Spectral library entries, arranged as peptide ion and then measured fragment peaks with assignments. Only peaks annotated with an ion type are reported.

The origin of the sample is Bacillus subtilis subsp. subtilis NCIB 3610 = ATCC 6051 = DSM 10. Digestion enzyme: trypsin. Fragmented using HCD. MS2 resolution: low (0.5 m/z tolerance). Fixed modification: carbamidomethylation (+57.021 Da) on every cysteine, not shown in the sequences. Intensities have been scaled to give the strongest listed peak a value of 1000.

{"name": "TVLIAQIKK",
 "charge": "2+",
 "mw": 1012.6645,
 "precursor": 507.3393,
 "mass_to_charge": [201.07, 257.20, 314.20, 388.24, 407.44, 427.20, 456.92, 516.22, 587.26, 588.32, 700.33, 701.37, 813.46, 814.53],
 "rel_int": [626, 55, 335, 113, 283, 64, 56, 75, 567, 110, 569, 128, 1000, 403],
 "annotation": ["b2", "y2-H2O", "b3", "y3", "y7²⁺", "b4", "y8²⁺", "y4", "y5", "y5+i", "y6", "y6+i", "y7", "y7+i"]}
Probability: 0.99

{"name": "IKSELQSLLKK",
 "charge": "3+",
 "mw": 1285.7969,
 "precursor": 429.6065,
 "mass_to_charge": [242.17, 275.22, 295.01, 329.23, 359.17, 388.30, 415.31, 458.20, 523.62, 571.32, 699.43, 829.53],
 "rel_int": [808, 644, 287, 250, 661, 394, 246, 296, 1000, 299, 326, 330],
 "annotation": ["b2", "y2", "y5²⁺", "b3", "y6²⁺", "y3", "y7²⁺", "b4", "y9²⁺", "b5", "b6", "y7"]}
Probability: 0.99

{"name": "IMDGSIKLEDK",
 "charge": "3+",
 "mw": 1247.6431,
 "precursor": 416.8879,
 "mass_to_charge": [217.27, 262.17, 399.20, 445.24, 502.90, 568.42, 632.26],
 "rel_int": [155, 127, 100, 1000, 232, 213, 145],
 "annotation": ["a2", "y2", "b4-H2O", "y8²⁺", "y9²⁺", "y10²⁺", "y5"]}
Probability: 0.99